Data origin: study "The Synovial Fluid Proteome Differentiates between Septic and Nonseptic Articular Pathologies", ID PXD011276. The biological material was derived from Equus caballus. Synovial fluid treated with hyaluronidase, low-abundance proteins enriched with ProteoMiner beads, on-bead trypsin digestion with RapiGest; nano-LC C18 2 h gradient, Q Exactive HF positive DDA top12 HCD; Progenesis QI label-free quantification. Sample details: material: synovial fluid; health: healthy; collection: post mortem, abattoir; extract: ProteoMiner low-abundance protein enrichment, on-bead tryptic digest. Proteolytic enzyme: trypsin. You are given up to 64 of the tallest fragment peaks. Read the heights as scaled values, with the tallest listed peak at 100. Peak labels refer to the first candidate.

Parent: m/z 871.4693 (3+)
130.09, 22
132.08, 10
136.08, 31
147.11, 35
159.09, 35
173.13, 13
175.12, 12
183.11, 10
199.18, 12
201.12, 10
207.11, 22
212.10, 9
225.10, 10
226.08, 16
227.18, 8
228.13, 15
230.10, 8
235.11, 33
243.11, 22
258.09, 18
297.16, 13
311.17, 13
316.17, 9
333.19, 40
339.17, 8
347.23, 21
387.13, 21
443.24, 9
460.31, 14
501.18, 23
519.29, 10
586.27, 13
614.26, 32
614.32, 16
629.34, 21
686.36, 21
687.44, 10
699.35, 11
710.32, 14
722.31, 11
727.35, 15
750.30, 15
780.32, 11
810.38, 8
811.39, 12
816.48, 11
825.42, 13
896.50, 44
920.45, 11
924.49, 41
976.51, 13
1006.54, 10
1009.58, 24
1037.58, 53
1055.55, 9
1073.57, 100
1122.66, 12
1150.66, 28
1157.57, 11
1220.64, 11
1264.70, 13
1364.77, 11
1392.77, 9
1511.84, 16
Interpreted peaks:
147.11  y1 +K
347.23  y3 +TV
460.31  y4 +L
687.44  y6 +NL
816.48  y7 +E
976.51  y8 +C(+57.02)
1073.57  y9 +P
1220.64  y10 +F
201.12  b2 +LS
614.32  b5 +QER
825.42  b7 +PN
924.49  b8 +V
1037.58  b9 +L
519.29  b9++
1150.66  b10 +L
1264.70  b11 +N
1392.77  b12 +Q
130.09  y1-NH3
1055.55  y9-H2O
183.11  b2-H2O
311.17  b3-H2O
173.13  a2
896.50  a8
1009.58  a9
1122.66  a10
1364.77  a12
199.18  int(LL-CO)
212.10  int(PN)
227.18  int(LL)
228.13  int(LN)
230.10  int(PC(+57.02)-CO)
243.11  int(NQ)
258.09  int(PC(+57.02))
387.13  int(PC(+57.02)E)
501.18  int(PC(+57.02)EN)
614.26  int(PC(+57.02)ENL)
727.35  int(PC(+57.02)ENLL)
Top hit: LSQERPNVLLNQFPC(+57.02)ENLLTVK
Reliability: 0.99
Close rivals: -
Calculated mass: 2611.3792 Da
Precursor mass error: +2.6 ppm
Bonds covered: 15 of 21
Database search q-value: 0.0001
From protein: Tubulin tyrosine ligase like 12 (TTLL12, F6WRP1)
Residues: 361-382
Species: Equus caballus
Neutral mass: 2611.386 Da